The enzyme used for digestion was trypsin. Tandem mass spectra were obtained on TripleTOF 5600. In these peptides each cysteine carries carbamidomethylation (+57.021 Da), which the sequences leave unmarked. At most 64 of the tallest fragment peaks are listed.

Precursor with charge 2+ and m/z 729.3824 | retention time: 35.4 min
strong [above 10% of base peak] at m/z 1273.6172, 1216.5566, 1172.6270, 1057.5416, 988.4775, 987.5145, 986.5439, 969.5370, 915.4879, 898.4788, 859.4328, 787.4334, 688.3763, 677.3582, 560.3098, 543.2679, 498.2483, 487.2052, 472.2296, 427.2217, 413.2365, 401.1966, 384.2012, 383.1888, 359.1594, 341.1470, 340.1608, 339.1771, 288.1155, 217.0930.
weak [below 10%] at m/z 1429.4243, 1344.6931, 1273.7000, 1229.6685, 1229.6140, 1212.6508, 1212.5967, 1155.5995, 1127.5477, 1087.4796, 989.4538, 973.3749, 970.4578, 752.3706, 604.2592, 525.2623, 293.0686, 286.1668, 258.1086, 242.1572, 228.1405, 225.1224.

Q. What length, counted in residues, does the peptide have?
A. 15 residues.

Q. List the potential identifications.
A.
1. LATDAAQVQGATGVR (90%)

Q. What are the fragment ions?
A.
y6	560.3098
y7	688.3763
y8	787.4334
y9	915.4879
y10	986.5439
y13	1273.6172
y14	1344.6931
b4	401.1966
b5	472.2296
b6	543.2679
b9	898.4788
b12	1127.5477
b4-H2O	383.1888
b6-H2O	525.2623
internal-ATD	288.1155

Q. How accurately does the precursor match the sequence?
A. Since the calculated m/z is 729.3890, the error works out to -9.0 ppm.

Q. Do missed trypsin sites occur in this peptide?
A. No, none.